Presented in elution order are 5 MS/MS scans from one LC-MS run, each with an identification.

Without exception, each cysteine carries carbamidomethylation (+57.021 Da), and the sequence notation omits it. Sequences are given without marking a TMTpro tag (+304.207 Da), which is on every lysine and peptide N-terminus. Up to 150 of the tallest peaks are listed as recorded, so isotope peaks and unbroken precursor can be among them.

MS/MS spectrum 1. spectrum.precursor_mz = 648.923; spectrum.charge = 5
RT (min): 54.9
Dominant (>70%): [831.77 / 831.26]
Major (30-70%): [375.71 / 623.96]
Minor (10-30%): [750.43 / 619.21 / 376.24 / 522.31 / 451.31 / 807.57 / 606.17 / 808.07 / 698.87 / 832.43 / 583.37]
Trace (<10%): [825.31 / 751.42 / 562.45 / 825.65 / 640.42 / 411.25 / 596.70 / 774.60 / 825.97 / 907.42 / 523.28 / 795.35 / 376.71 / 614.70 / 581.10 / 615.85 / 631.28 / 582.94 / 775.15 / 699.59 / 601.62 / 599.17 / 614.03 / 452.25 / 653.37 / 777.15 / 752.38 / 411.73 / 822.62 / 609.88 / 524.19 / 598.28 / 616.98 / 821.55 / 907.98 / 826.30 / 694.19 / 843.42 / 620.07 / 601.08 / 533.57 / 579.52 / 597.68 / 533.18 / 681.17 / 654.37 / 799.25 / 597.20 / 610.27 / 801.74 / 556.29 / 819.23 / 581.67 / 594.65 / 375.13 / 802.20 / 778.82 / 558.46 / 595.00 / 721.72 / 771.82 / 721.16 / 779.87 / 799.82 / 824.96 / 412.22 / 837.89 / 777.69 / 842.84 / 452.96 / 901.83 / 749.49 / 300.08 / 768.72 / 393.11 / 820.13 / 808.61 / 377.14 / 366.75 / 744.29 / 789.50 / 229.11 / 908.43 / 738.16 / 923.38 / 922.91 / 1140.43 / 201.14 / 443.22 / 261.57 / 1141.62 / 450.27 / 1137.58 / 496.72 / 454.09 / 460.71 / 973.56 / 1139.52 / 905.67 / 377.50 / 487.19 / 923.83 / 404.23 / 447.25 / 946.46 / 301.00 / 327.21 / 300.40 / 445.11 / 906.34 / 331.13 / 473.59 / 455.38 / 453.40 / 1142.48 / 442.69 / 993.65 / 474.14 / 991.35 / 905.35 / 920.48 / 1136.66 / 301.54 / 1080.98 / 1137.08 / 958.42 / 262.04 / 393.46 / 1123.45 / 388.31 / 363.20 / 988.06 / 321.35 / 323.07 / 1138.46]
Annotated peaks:
375.71: y4^2
451.31: y1
452.25: y1+i
522.31: y2
523.28: y2+i
583.37: b2
653.37: y3
698.87: y10^2
750.43: y4
751.42: y4+i
807.57: b19^3
831.26: b20^3
Candidate peptides:
* YDAANHHVISNASCTTNCVAPMAK, probability 99%
Monoisotopic mass: 3239.5771 Da | Cleavages seen: 7 of 23 | Measured neutral mass: 3239.579 Da | Stretches of unproven order: Y1-D2, A3-C14, T15-V19

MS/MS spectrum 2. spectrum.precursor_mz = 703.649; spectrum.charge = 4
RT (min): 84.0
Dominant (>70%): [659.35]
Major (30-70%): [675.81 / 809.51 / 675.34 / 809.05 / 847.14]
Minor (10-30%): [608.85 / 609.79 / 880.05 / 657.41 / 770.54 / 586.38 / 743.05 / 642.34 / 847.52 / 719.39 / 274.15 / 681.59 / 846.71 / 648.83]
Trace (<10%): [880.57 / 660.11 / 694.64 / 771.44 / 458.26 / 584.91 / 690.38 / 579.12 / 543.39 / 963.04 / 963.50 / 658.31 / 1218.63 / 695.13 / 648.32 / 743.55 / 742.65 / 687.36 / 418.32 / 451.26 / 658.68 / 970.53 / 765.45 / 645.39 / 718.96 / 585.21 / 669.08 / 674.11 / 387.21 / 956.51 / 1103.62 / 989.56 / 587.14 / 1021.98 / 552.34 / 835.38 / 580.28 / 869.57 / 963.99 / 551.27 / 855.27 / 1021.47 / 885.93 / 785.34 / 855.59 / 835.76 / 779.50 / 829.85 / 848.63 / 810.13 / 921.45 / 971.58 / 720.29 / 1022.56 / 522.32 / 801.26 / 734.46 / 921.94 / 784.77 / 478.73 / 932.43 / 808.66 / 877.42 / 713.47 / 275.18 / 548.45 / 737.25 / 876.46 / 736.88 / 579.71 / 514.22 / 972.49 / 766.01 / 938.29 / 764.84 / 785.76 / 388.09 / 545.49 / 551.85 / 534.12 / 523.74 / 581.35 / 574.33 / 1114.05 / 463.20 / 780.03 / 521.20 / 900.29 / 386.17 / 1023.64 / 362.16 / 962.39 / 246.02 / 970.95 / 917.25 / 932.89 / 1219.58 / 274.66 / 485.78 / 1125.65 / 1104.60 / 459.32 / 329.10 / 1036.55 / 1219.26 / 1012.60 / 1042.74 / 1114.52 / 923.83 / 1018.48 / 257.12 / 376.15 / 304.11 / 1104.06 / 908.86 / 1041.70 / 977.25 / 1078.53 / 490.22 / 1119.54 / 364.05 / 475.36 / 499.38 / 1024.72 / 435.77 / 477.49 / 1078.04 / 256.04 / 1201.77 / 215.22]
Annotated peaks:
274.15: y2
387.21: y3
388.09: y3+i
458.26: y4
459.32: y4+i
586.38: y5
648.83: b7^2
657.41: y6
658.31: y6+i
734.46: b9^2
770.54: y7
771.44: y7+i
869.57: y8
970.53: y9
Candidate peptides:
* KTDDVAGDGTTTATVLAQALVR, probability 90%
Monoisotopic mass: 2810.5635 Da | Cleavages seen: 10 of 21 | Measured neutral mass: 2810.567 Da | Stretches of unproven order: K1-G7, D8-G9, T10-A13, V21-R22

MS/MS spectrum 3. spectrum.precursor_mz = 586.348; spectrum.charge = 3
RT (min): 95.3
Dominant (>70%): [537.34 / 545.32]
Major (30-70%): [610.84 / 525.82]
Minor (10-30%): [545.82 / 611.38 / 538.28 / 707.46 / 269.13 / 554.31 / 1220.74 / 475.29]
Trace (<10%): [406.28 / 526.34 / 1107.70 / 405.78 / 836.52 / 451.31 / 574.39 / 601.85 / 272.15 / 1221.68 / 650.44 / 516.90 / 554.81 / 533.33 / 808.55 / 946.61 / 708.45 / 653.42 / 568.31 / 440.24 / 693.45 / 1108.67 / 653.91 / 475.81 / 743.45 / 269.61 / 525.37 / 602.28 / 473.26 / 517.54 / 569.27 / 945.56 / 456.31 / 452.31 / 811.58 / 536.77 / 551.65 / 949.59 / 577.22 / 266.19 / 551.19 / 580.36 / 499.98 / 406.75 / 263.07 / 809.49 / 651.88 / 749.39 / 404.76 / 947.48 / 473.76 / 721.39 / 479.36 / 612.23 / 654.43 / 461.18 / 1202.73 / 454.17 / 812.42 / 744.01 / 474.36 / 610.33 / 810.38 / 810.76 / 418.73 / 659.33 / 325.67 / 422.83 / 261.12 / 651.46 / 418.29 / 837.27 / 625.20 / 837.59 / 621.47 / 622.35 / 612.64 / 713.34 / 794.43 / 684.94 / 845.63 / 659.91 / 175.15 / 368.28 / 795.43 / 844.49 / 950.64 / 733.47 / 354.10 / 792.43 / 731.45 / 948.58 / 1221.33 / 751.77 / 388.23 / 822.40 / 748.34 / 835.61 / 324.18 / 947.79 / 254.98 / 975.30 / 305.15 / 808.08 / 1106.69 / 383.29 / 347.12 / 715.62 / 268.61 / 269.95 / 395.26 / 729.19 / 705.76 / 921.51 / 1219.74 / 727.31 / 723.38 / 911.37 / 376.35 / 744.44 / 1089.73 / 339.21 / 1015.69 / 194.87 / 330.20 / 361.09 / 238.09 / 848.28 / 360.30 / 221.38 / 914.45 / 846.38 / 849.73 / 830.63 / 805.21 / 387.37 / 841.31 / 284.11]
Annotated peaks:
269.13: y5^2
272.15: y2
440.24: y4
475.29: b2
516.90: b7-H2O^2
525.82: b7^2
537.34: y5
538.28: y5+i
545.32: b8-H2O^2
554.31: b8^2
574.39: b3
601.85: b9-H2O^2
610.84: b9^2
650.44: y6
651.46: y6+i
693.45: a4
707.46: y7
708.45: y7+i
743.45: b12^2
836.52: b5
949.59: b6
950.64: b6+i
1107.70: b8
1108.67: b8+i
1220.74: b9
Candidate peptides:
* LGVFDLTGLPPAPR, probability 99%
Monoisotopic mass: 1756.0208 Da | Cleavages seen: 9 of 13 | Measured neutral mass: 1756.022 Da | Stretches of unproven order: L1-G2, F4-D5, P11-A12, P13-R14

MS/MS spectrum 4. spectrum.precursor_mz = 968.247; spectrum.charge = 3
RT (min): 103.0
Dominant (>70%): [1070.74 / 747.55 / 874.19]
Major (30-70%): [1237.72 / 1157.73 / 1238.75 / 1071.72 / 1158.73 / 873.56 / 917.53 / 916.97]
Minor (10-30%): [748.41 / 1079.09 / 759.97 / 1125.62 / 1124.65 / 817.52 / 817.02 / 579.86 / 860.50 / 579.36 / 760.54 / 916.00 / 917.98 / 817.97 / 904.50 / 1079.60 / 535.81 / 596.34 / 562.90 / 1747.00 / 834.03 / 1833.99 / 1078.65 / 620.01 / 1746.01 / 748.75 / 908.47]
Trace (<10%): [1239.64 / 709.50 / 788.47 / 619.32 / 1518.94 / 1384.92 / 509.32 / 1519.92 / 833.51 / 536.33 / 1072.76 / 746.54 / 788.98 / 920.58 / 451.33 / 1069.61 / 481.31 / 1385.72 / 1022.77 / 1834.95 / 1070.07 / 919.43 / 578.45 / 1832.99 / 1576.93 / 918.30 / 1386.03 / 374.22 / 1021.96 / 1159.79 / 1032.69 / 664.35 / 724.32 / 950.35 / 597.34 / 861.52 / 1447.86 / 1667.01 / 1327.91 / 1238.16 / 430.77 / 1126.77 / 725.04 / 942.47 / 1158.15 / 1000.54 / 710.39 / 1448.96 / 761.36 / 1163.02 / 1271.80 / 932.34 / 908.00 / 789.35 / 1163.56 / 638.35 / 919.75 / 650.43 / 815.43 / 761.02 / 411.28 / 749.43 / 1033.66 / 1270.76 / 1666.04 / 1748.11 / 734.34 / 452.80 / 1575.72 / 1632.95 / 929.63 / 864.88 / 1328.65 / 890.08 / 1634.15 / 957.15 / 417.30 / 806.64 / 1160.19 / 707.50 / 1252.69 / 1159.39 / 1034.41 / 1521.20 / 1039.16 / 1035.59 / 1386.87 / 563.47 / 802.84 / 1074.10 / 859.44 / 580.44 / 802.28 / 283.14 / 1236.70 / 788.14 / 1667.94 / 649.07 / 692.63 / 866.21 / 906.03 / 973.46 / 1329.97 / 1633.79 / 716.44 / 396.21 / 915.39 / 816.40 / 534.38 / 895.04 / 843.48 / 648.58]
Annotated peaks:
451.33: y1
534.38: b3
535.81: y7^2
562.90: b9^2
579.36: y2
579.86: y8^2
619.32: b10^2 or a4
650.43: y3
747.55: y4
748.41: y4+i
759.97: b13^2
788.47: b14^2
817.02: b15^2
860.50: y5
861.52: y5+i
873.56: b16^2
890.08: y15^2
904.50: b7
916.97: b17^2
1070.74: y7
1071.72: y7+i
1079.09: b20^2
1124.65: b9
1157.73: y8
1237.72: b10
1270.76: y9
1327.91: y10
1384.92: y11
1447.86: b12
1448.96: b12+i
1518.94: b13
1519.92: b13+i
1632.95: b15
1633.79: b15+i
1666.04: y14
1746.01: b16
1747.00: b16+i
1832.99: b17
Candidate peptides:
* TGALSVAGYLPLAGGISPILPAQK, probability 99%
Monoisotopic mass: 2901.7189 Da | Cleavages seen: 15 of 23 | Measured neutral mass: 2901.719 Da | Stretches of unproven order: T1-A3, L4-A7, G8-Y9, P11-L12, P18-I19

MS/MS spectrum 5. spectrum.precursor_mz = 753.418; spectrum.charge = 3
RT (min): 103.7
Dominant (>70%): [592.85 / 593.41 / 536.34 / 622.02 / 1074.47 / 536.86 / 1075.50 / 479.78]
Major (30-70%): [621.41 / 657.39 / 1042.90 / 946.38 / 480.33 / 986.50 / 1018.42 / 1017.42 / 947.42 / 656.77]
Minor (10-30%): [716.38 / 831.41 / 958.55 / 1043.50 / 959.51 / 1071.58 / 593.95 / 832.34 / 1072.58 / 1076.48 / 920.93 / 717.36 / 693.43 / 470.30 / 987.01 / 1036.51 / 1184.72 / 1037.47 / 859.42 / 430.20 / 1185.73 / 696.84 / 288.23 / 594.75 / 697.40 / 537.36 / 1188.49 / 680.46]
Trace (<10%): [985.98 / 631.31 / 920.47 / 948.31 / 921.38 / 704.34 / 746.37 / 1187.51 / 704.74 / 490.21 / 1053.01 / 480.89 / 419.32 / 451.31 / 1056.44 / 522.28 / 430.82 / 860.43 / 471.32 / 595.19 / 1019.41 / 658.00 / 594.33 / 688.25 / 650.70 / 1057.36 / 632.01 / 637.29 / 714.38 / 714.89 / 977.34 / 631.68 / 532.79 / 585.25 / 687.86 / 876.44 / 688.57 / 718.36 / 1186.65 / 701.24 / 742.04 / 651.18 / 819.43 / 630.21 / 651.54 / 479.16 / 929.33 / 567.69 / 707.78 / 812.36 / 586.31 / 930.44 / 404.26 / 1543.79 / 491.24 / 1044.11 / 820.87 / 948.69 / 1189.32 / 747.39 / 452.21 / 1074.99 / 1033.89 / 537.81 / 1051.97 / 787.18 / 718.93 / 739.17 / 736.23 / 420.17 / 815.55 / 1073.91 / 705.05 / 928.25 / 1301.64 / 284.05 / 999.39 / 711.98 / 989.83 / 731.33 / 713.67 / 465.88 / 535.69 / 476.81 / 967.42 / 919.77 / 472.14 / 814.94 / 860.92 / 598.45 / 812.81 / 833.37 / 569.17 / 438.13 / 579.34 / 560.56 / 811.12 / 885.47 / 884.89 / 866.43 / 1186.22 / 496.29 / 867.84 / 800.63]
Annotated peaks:
288.23: y2
404.26: b1
419.32: y3
420.17: y3+i
430.20: b6^2
479.78: b7^2
490.21: y4
491.24: y4+i
536.34: b8^2
592.85: b9^2
621.41: b10^2
631.31: b4
657.39: b11^2
714.38: b12^2
716.38: y6
746.37: b5
747.39: b5+i
831.41: y7
859.42: b6
860.43: b6+i
920.93: b16^2
929.33: y8-NH3
946.38: y8
947.42: y8+i
958.55: b7
986.50: b17^2
1017.42: y9
1042.90: b18^2
1071.58: b8
1074.47: y10
1184.72: b9
1185.73: b9+i
1187.51: y11
Candidate peptides:
* VGGLDLVLIGADDPEAMLR, probability 99%
Monoisotopic mass: 2257.2313 Da | Cleavages seen: 15 of 18 | Measured neutral mass: 2257.232 Da | Stretches of unproven order: G2-L4, P14-E15

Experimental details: Species of origin: Streptomyces formicae. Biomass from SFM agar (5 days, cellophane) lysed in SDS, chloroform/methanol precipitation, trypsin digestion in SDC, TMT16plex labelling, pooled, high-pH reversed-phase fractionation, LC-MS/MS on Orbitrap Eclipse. Sample details: material: whole-cell biomass; medium: SFM agar; time: 5 days growth. The peptides result from digestion with trypsin. Fragmentation was carried out by CID, with Orbitrap Eclipse as the instrument. Fragment masses are of low resolution, good to about 0.5 m/z.